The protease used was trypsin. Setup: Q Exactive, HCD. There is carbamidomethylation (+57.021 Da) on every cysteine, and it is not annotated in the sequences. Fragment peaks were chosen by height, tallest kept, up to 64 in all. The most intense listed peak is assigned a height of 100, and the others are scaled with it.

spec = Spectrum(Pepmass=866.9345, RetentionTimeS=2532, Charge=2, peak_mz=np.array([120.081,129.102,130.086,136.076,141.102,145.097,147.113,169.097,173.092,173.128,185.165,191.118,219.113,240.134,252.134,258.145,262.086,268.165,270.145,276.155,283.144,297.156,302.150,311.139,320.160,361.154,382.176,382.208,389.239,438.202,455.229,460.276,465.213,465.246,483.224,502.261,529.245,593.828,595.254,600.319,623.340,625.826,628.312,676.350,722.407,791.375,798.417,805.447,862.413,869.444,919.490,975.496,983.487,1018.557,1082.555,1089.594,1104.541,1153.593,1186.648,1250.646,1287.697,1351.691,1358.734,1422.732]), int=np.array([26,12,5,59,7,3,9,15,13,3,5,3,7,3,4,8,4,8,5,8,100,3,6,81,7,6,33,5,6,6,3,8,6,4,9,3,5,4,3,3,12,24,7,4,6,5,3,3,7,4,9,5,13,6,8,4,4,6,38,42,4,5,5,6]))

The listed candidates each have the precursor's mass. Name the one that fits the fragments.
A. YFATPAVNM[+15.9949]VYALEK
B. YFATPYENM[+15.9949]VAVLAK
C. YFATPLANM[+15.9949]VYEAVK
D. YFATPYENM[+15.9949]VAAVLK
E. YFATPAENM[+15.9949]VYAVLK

A, namely YFATPAVNM[+15.9949]VYALEK. Number of matched b and y ions: 18 for A, 10 for B, 10 for C, 10 for D and 11 for E.

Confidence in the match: 0.99
Peak labels:
283.144	a2
311.139	b2
136.076	imm Y
1250.646	y11
1186.648	y11-CH4SO
382.176	b3
120.081	imm F
625.826	y11++
169.097	int(PA)
173.092	int(AT)
983.487	y8
129.102	y1-H2O
623.340	y5
919.490	y8-CH4SO
483.224	b4
147.113	y1
460.276	y4
268.165	int(PAV)
258.145	y2-H2O
1082.555	y9
276.155	y2
219.113	int(FA)
141.102	int(PA-CO)
320.160	int(FAT)
628.312	int(PAVNM[+15.9949]V)
302.150	int(FAT-H2O)
722.407	y6
1422.732	y13
1018.557	y9-CH4SO
389.239	y3
1153.593	y10
361.154	int(VNM[+15.9949])
465.213	b4-H2O
270.145	int(ATP)
1358.734	y13-CH4SO
130.086	y1-NH3
529.245	int(PAVNM[+15.9949])
382.208	int(PAVN)
1351.691	y12
593.828	y11-CH4SO++
1287.697	y12-CH4SO
262.086	int(NM[+15.9949])
1089.594	y10-CH4SO
252.134	int(ATP-H2O)
676.350	y12++
869.444	y7
455.229	a4
805.447	y7-CH4SO
191.118	int(FA-CO)
145.097	int(AT-CO)